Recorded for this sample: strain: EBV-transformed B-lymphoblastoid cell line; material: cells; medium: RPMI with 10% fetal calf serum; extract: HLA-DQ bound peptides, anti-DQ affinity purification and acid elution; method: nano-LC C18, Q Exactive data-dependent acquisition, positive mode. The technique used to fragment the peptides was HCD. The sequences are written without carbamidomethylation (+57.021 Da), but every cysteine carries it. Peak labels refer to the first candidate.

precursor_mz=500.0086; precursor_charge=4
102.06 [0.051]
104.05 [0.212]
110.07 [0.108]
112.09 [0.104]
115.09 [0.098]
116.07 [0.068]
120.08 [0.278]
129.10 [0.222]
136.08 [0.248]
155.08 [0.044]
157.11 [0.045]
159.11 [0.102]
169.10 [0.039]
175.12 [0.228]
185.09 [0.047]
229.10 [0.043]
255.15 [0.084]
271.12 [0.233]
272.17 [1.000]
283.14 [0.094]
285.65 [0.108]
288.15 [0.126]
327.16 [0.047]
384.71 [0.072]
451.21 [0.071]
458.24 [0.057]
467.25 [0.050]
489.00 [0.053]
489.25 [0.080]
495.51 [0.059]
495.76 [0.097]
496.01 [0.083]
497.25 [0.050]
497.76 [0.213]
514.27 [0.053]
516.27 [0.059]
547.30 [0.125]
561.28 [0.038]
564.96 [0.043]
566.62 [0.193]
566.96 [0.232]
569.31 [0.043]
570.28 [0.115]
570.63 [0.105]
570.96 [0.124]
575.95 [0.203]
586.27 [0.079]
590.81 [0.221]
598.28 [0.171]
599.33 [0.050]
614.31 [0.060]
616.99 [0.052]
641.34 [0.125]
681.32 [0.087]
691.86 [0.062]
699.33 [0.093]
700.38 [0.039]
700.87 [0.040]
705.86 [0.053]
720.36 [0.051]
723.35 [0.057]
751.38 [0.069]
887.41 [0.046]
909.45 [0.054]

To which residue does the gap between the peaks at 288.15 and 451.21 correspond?
The peaks are 163.06 apart, matching tyrosine (Y) with residue mass 163.06.

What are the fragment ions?
175.12 is y1; 272.17 is y2; 458.24 is y4; 384.71 is y7^2; 599.33 is y11^2; 467.25 is y13^3; 516.27 is y14^3; 570.63 is y15^3; 288.15 is b2; 451.21 is b3; 598.28 is b4; 699.33 is b5; 887.41 is b7; 575.95 is b15^3; 157.11 is y1-H2O; 255.15 is y2-NH3; 751.38 is y7-NH3; 497.76 is y9-NH3^2; 547.30 is y10-NH3^2; 590.81 is y11-NH3^2; 641.34 is y12-NH3^2; 691.86 is y13-NH3^2; 271.12 is b2-NH3; 681.32 is b5-H2O; 570.28 is a4; 495.51 is precursor-H2O^4; 495.76 is precursor-NH3^4; 155.08 is int(PG); 497.25 is int(PGRGE); 102.06 is immonium E; 104.05 is immonium M; 112.09 is immonium R-NH3; 120.08 is immonium F; 136.08 is immonium Y; 496.01 is precursor-NH3^4+i; 570.96 is y15^3+i

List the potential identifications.
MRYFTTSVSRPGRGEPR, 99%

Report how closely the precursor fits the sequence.
m/z calculated: 500.0088. Resulting error: -0.4 ppm.

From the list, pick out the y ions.
y1, y2, y4, y7, y11, y13, y14 and y15.

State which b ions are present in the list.
b2, b3, b4, b5, b7 and b15.

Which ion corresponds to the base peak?
The signal at m/z 272.17 corresponds to y2, namely the last 2 residues (PR), charge 1+.